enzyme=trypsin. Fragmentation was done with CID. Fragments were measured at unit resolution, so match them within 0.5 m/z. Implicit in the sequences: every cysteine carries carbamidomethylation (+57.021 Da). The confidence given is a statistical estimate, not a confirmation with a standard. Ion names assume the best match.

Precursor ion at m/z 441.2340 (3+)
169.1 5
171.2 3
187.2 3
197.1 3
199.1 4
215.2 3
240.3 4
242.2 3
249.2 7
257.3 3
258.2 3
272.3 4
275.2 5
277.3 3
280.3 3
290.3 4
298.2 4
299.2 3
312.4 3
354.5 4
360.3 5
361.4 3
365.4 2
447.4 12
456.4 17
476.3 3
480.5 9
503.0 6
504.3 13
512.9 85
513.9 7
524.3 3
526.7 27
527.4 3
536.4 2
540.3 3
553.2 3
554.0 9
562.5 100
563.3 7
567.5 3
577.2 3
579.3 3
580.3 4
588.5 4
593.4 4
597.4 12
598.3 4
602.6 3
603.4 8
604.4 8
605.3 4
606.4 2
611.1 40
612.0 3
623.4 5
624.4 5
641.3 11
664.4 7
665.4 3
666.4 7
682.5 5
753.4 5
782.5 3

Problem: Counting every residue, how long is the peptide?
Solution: It contains 12 residues.

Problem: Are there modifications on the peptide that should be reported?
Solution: No, nothing to report.

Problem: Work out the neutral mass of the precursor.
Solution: 1320.680 Da, i.e. (m/z − 1.00728) × 3.

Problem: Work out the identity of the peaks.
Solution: 275.2 -> y2+; 782.5 -> y7+; 456.4 -> y8++; 512.9 -> y9++; 562.5 -> y10++; 611.1 -> y11++; 199.1 -> b2+; 298.2 -> b3+; 540.3 -> b5+; 171.2 -> a2+; 597.4 -> y5+ or b6+

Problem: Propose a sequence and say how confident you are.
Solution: TPVLEGQANHQK, very strong, 99%

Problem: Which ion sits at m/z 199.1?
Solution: Ion b2+ is the peak at m/z 199.1: the first 2 residues (TP), charge 1+.